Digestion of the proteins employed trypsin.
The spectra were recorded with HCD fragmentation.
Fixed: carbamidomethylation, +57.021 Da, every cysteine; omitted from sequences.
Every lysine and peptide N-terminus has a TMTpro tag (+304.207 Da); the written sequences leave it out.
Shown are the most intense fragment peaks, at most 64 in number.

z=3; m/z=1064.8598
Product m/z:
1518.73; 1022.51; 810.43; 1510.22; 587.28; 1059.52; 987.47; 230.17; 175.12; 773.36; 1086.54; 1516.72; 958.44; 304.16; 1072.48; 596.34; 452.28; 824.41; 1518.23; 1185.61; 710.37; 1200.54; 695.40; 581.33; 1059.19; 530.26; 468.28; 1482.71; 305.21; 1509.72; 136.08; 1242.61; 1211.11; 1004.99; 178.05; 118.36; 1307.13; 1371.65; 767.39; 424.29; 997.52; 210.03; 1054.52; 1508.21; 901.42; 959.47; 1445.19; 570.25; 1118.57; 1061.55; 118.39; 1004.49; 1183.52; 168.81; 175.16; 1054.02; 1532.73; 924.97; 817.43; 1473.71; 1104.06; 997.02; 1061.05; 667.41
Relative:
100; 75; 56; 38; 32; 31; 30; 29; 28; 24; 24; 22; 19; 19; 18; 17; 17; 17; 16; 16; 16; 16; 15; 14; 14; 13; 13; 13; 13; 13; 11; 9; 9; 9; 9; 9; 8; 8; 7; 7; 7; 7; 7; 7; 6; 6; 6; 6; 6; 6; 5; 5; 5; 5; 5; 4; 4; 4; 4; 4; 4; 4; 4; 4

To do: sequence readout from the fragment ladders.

Precursor (3+) at m/z 1064.8598: neutral mass 3191.558 Da.

Series: y; read from: C-terminus; start: water plus a proton (19.018):
y1 175.12: +156.10 = R
y2 304.16: +129.04 = E
y4 530.26: +226.10 = a gap consistent with E + P
y5 587.28: +57.02 = G
y6 773.36: +186.08 = W
y7 901.42: +128.06 = Q
y8 958.44: +57.02 = G
y9 1072.48: +114.04 = N
y10 1200.54: +128.06 = Q
Last y ion to whole peptide (MH+): 1992.02 = a gap, not read here

Stepping through the b ions from the N-terminus, beginning from a proton (1.007):
b1 452.28: +451.27 = F with the terminal +304.21
b2 581.33: +129.05 = E
b3 710.37: +129.04 = E
b4 767.39: +57.02 = G
b5 824.41: +57.02 = G
b6 987.47: +163.06 = Y
b7 1086.54: +99.07 = V
b8 1185.61: +99.07 = V

b 1185.61 plus y 1200.54 differs from the neutral mass plus two protons by 807.42 = a gap, not read here

Partial sequence: FEEGGYVV{807.42}QNGQWG{226.10}ER.

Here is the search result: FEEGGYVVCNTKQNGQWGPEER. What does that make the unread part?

807.42: C[+57.0215]NTK[+304.2071], 807.423 by calculation
226.10: PE, 226.095 by calculation
The peptide's calculated mass is 3191.559 Da.

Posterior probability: 99%
Peak labels: [(136.08, "Imm-Y"), (175.12, "y1"), (304.16, "y2"), (305.21, "tag ion"), (424.29, "a1"), (452.28, "b1"), (530.26, "y4"), (570.25, "y5-NH3"), (581.33, "b2"), (587.28, "y5"), (710.37, "b3"), (767.39, "b4"), (773.36, "y6"), (824.41, "b5"), (901.42, "y7"), (958.44, "y8"), (959.47, "a6"), (987.47, "b6"), (997.02, "b12²⁺"), (997.52, "b12²⁺ M+1"), (1004.49, "y14²⁺"), (1004.99, "y14²⁺ M+1"), (1054.02, "y15²⁺"), (1054.52, "y15²⁺ M+1"), (1059.19, "precursor-NH3³⁺"), (1059.52, "precursor-NH3³⁺ M+1"), (1061.05, "b13²⁺"), (1061.55, "b13²⁺ M+1"), (1072.48, "y9"), (1086.54, "b7"), (1183.52, "y10-NH3"), (1185.61, "b8"), (1200.54, "y10"), (1509.72, "b21²⁺"), (1510.22, "b21²⁺ M+1")]